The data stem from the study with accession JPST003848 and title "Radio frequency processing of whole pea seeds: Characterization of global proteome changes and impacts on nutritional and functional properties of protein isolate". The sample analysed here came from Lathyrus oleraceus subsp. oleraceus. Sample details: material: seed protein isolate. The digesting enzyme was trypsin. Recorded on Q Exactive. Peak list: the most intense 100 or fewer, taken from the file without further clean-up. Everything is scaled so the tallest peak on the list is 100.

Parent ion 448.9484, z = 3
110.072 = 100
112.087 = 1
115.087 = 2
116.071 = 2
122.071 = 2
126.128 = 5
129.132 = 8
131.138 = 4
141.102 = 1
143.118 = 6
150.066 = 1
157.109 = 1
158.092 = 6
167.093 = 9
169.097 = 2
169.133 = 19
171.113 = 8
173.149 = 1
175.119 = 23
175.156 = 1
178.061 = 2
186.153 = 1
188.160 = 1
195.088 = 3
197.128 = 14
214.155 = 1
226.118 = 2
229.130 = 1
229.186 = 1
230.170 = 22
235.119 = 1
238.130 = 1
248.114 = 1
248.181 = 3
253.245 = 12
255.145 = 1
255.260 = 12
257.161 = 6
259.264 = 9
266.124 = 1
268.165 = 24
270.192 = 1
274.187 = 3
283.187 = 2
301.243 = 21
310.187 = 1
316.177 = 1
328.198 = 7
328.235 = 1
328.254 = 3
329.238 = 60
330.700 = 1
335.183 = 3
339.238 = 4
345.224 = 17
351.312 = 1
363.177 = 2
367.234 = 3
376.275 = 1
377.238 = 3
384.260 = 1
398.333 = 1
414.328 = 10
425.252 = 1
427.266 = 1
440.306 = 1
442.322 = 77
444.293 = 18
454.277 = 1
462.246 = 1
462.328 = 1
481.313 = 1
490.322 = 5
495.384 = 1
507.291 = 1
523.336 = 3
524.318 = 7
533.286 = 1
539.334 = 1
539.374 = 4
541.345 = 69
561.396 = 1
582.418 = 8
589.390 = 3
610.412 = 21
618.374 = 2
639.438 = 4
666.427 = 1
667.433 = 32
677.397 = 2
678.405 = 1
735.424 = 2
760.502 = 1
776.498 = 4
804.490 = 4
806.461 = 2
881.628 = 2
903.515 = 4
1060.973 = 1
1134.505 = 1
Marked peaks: 175.119 -> y1, 274.187 -> y2, 345.224 -> y3, 444.293 -> y4, 541.345 -> y5, 735.424 -> y7, 806.461 -> y8, 903.515 -> y9, 329.238 -> b1, 442.322 -> b2, 539.374 -> b3, 610.412 -> b4, 667.433 -> b5, 804.490 -> b6, 157.109 -> y1-H2O, 158.092 -> y1-NH3, 257.161 -> y2-NH3, 328.198 -> y3-NH3, 427.266 -> y4-NH3, 524.318 -> y5-NH3, 301.243 -> a1, 414.328 -> a2, 582.418 -> a4, 639.438 -> a5, 776.498 -> a6, 141.102 -> int(PA-CO), 143.118 -> int(VA-CO), 167.093 -> int(GH-CO), 169.097 -> int(PA), 169.133 -> int(PV-CO), 171.113 -> int(VA), 195.088 -> int(GH), 197.128 -> int(PV), 226.118 -> int(PAG), 235.119 -> int(HP), 266.124 -> int(AGH), 268.165 -> int(PVA), 363.177 -> int(PAGH), 367.234 -> int(PVAV), 110.072 -> imm(H), 112.087 -> imm(R-NH3), 230.170 -> cleaved tag, 126.128 -> tag reporter, 129.132 -> tag reporter, 131.138 -> tag reporter
Candidate: [+229.1629]-VIPAGHPVAVR
P(correct): 99%
Modified residues: a TMT 6/10/11-plex tag on the N-terminus | Cleavages seen: 10 of 10 | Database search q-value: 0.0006 | Neutral mass: 1343.823 Da | Peptide ends: one end was not made by the enzyme